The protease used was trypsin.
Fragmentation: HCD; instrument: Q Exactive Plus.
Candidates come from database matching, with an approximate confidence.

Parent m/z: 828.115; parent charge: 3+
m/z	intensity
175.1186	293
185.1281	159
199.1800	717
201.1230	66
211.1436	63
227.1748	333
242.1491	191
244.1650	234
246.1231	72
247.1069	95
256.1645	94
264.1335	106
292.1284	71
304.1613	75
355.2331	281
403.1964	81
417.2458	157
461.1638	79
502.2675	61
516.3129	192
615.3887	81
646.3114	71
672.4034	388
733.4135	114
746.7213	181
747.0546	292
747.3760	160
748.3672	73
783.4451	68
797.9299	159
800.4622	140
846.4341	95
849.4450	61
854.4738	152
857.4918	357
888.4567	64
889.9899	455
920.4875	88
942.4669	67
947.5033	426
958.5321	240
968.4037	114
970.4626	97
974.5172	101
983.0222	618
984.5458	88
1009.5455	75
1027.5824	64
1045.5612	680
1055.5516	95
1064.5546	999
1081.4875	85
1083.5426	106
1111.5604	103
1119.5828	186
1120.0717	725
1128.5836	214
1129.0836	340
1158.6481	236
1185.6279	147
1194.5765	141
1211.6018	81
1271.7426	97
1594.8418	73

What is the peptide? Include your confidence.
LLQYADALEH[Carbamidomethyl]LLSTGQGVVLER [strong]

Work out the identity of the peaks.
1064.55 -> y19++, 1120.07 -> y20-NH3++, 199.18 -> a2, 1045.56 -> y10, 983.02 -> y18++, 889.99 -> y16++, 947.50 -> y17++, 672.40 -> y6, 1129.08 -> y20++ M+1, 227.17 -> b2, 175.12 -> y1, 355.23 -> b3, 958.53 -> y9, 1158.65 -> y11, 1128.58 -> y20++, 516.31 -> y4, 242.15 -> internal-LQ, 1119.58 -> y20-H2O++, 185.13 -> internal-AL, 797.93 -> y14++, 417.25 -> y3, 854.47 -> y15++, 1194.58 -> b10-NH3, 800.46 -> y7, 733.41 -> y13++, 264.13 -> internal-QY-CO, 974.52 -> y18-NH3++, 1055.55 -> y19-H2O++, 256.16 -> internal-GVV, 1211.60 -> b10, 304.16 -> y2, 1594.84 -> y14, 292.13 -> internal-QY, 201.12 -> internal-LS

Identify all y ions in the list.
y1, y2, y3, y4, y6, y7, y9, y10, y11, y13, y14, y15, y16, y17, y18, y19 and y20.

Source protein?
NADH dehydrogenase [ubiquinone] 1 alpha subcomplex subunit 10, mitochondrial (Ndufa10, Q99LC3), residues 140 to 161.